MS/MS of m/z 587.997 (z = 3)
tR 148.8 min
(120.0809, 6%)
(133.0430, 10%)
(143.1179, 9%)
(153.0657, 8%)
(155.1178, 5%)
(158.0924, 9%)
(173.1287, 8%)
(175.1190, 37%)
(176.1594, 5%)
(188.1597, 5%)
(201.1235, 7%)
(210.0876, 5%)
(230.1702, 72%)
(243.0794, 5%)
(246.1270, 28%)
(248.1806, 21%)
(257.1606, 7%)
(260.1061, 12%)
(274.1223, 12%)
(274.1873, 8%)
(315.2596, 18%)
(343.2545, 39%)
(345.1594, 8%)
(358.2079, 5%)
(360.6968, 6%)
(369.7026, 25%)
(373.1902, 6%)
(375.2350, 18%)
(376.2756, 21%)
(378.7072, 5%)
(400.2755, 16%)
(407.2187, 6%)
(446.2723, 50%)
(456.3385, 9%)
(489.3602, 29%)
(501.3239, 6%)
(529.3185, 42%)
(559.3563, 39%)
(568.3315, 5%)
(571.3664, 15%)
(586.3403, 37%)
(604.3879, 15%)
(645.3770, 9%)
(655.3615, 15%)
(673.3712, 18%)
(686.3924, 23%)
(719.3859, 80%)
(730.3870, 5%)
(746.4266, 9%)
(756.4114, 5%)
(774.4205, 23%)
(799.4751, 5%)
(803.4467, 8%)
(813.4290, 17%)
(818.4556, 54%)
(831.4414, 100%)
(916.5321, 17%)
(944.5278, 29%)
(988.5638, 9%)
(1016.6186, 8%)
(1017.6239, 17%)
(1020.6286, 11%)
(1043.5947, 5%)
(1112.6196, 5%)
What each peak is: 133.0430: Imm-C(cam); 158.0924: y1-NH3; 173.1287: internal-TV-CO; 175.1190: y1; 201.1235: internal-TV; 230.1702: cleaved tag; 246.1270: internal-C[Carbamidomethyl]I-CO; 257.1606: y2-NH3; 260.1061: internal-VC[Carbamidomethyl]; 274.1223: internal-C[Carbamidomethyl]I; 274.1873: y2; 315.2596: a1; 343.2545: b1; 345.1594: internal-C[Carbamidomethyl]IA; 358.2079: y3-NH3; 373.1902: internal-IVC[Carbamidomethyl]; 375.2350: y3; 400.2755: b2; 446.2723: y4; 501.3239: a3; 529.3185: b3; 559.3563: y5; 568.3315: b4-H2O; 586.3403: b4; 645.3770: a5; 655.3615: b5-H2O; 673.3712: b5; 719.3859: y6; 746.4266: a6; 756.4114: b6-H2O; 774.4205: b6; 803.4467: a7; 813.4290: b7-H2O; 818.4556: y7; 831.4414: b7; 916.5321: a8; 944.5278: b8; 988.5638: y9; 1043.5947: b9
Peptide call: [TMT6plex]-IGEGSTGIVC[Carbamidomethyl]IATVR [high, 99%]
Formula: C72[13C]4H133N20[15N]O24S | Monoisotopic mass: 1760.9658 Da | Share of listed intensity explained: 77% | Cleavages seen: 14 of 14 | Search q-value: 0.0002 | Protein's organism: Homo sapiens | Neutral mass: 1760.969 Da | Order not fixed by the main ion series: none

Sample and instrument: Organism of origin: Homo sapiens. Recorded for this sample: material: lung tissue; clinical group: never-smoker lung adenocarcinoma without EGFR or ALK alteration; extract: tryptic peptides, high-pH reversed-phase fraction, global proteome; fraction: 1. The protease used was trypsin. Data were collected with HCD fragmentation on Q Exactive.